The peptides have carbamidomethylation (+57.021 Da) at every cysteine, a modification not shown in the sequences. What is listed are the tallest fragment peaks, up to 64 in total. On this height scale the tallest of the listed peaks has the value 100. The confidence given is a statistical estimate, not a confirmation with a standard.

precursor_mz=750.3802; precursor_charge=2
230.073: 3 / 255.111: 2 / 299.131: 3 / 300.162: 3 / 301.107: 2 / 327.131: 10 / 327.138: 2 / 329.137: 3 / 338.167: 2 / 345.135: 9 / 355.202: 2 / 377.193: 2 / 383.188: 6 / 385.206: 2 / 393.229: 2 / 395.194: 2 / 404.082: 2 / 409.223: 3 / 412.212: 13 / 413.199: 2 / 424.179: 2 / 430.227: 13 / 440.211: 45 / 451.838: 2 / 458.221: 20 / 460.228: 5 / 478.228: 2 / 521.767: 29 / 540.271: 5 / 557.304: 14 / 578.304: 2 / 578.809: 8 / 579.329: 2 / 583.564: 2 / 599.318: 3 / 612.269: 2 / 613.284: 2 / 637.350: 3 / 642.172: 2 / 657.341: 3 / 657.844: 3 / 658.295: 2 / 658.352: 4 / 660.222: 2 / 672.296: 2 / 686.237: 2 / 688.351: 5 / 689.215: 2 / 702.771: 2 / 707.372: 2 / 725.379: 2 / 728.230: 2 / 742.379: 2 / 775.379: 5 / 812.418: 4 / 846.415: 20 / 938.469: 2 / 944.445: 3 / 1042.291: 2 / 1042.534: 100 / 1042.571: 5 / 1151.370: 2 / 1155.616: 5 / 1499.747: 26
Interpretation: GEGTIPVASMPGVER
How sure: near certain, 99%
PTMs: none
Chemical formula: C63H106N18O22S
Error: +0.6 ppm
Matched intensity: 74%
Bonds covered: 7 of 14
Taxon: Caulobacter vibrioides
Cleavage: one end was not made by the enzyme
Assigned peaks: 327.131 = b(4)-H2O, 345.135 = b(4), 430.227 = a(5), 440.211 = b(5)-H2O, 458.221 = b(5), 521.767 = y(10)^2, 540.271 = y(5)-NH3, 557.304 = y(5), 578.304 = y(11)^2, 657.341 = y(13)^2, 657.844 = y(13)^2 M+1, 658.352 = y(13)^2 M+2, 688.351 = y(6), 707.372 = b(8)-H2O, 725.379 = b(8), 775.379 = y(7), 812.418 = b(9), 846.415 = y(8), 1042.534 = y(10), 1155.616 = y(11), 1499.747 = p

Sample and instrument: The sample is from Caulobacter vibrioides NA1000. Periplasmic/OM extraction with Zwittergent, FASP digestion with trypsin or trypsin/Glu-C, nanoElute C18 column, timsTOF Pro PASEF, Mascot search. Experimental condition: strain: NA1000; medium: PYE. The proteins underwent trypsin digestion. Acquired on timsTOF Pro.